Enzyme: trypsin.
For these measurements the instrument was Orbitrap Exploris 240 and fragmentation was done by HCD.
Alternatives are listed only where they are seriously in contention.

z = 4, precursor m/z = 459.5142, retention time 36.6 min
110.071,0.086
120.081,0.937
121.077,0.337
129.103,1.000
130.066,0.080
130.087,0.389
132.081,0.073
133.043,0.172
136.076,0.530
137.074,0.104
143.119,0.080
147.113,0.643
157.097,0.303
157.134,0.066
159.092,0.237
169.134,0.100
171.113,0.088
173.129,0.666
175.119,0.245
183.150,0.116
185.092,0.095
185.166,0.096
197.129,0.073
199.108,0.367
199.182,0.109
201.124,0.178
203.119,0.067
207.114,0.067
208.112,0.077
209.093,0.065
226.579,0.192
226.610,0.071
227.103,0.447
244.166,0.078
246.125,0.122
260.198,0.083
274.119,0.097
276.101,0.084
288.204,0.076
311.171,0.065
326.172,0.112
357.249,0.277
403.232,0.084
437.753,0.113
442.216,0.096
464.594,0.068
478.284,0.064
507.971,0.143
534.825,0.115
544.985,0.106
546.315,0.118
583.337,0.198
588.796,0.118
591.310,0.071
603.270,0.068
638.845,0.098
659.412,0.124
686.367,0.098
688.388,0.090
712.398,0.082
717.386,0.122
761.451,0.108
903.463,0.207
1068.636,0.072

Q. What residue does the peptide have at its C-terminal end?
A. K = lysine.

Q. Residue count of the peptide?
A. 16 residues long.

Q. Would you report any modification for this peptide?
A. Negative.

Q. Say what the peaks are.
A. 129.103 [y1-H2O], 130.087 [y1-NH3], 147.113 [y1], 157.097 [a2], 185.092 [b2], 260.198 [y2], 326.172 [PEV internal], 357.249 [y3], 437.753 [y15++++], 478.284 [y8++], 507.971 [y13+++], 534.825 [y9++], 583.337 [y15+++], 761.451 [y13++], 1068.636 [y9]

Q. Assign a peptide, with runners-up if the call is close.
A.
1. SPEPEVKILVDRDPIK, probability 99%